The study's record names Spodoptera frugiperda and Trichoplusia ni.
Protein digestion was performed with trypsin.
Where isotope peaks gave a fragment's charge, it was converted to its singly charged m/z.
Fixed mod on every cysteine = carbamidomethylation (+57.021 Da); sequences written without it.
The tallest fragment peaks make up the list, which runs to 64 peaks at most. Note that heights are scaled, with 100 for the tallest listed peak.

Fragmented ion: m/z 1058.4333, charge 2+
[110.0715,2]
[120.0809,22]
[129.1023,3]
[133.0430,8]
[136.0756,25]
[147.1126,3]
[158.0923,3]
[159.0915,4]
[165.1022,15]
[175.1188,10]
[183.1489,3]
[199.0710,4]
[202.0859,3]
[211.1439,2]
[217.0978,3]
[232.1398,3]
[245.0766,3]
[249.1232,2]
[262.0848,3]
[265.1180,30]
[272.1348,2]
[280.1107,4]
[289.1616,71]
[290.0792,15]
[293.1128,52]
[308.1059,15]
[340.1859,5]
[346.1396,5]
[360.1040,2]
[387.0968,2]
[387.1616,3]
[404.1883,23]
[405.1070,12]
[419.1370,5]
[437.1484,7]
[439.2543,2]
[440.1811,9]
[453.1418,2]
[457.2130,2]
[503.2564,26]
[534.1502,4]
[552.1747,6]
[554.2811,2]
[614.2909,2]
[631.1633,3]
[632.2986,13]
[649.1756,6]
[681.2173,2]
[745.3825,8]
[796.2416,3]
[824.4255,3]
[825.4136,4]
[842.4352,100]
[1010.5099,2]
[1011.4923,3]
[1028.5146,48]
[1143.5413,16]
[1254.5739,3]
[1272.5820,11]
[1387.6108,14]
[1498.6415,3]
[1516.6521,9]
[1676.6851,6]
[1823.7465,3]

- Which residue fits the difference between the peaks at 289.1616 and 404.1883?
  Gap 115.0267: aspartate (D), residue mass 115.0269.

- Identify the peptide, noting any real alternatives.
  YEFCEDEDWPLEVDGGR, very high, 99%

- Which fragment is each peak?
  175.1188 is y1 +R; 232.1398 is y2 +G; 289.1616 is y3 +G; 404.1883 is y4 +D; 503.2564 is y5 +V; 632.2986 is y6 +E; 745.3825 is y7 +L; 842.4352 is y8 +P; 1028.5146 is y9 +W; 1143.5413 is y10 +D; 1272.5820 is y11 +E; 1387.6108 is y12 +D; 1516.6521 is y13 +E; 1676.6851 is y14 +C; 1823.7465 is y15 +F; 293.1128 is b2 +YE; 440.1811 is b3 +F; 158.0923 is y1-NH3; 272.1348 is y3-NH3; 387.1616 is y4-NH3; 614.2909 is y6-H2O; 824.4255 is y8-H2O; 825.4136 is y8-NH3; 1010.5099 is y9-H2O; 1011.4923 is y9-NH3; 1254.5739 is y11-H2O; 1498.6415 is y13-H2O; 265.1180 is a2; 183.1489 is PL-CO internal; 211.1439 is PL internal; 245.0766 is ED internal; 262.0848 is CE-CO internal; 280.1107 is FC-CO internal; 290.0792 is CE internal; 308.1059 is FC internal; 340.1859 is PLE internal; 360.1040 is DED internal; 387.0968 is CED-H2O internal; 405.1070 is CED internal; 419.1370 is EFC-H2O internal; 437.1484 is EFC internal; 439.2543 is PLEV internal; 534.1502 is CEDE internal; 552.1747 is FCED internal; 554.2811 is PLEVD internal; 120.0809 is F immonium; 133.0430 is C(cam) immonium; 136.0756 is Y immonium; 159.0915 is W immonium

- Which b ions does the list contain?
  b2 and b3.